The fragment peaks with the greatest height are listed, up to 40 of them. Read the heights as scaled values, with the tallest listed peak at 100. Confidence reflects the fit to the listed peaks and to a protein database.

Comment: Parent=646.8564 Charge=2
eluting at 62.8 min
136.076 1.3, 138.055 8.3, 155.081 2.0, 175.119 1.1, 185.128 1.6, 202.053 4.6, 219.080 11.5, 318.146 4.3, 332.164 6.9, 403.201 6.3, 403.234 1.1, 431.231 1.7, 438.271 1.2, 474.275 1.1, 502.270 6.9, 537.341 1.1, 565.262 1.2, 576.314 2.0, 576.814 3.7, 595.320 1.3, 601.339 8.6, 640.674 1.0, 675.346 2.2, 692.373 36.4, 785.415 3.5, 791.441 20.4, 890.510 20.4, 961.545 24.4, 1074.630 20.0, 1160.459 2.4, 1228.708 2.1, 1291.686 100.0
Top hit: AM[Oxidation]IAVVPGYISR
Match probability: 99%
Other candidates: nothing close
Mods: oxidation on M2; Explained intensity: 58%; Source protein: Dolichyl-diphosphooligosaccharide--protein glycosyltransferase subunit STT3A (STT3A, P46977); Protein positions: 149-160; Taxon: Homo sapiens
Ion assignments: y1 +R = 175.119, y5 = 595.320, y6 +P = 692.373, y7 +V = 791.441, y8 +V = 890.510, y9 +A = 961.545, y10 +I = 1074.630, b2 +AM[Oxidation] = 219.080, b3 +I = 332.164, b4 +A = 403.201, b5 +V = 502.270, b6 +V = 601.339, y6-NH3 = 675.346, b2-CH4SO = 155.081, b5-CH4SO = 438.271, b6-CH4SO = 537.341, a5 = 474.275, IA internal = 185.128, PGY internal = 318.146, M[Oxidation]IAV internal = 431.231, imm. Y = 136.076

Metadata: In terms of species, the sample is from Homo sapiens. Sample details: run type: fraction series; strain: SK-N-MC expressing HLA-A*02:01; material: cells; health: Ewing sarcoma; treatment: untreated; extract: HLA class I peptides (bb7.2 immunoprecipitation); fraction: 3. Was there a digestion step? No, the peptides were measured without protease treatment. Instrument | Orbitrap Fusion.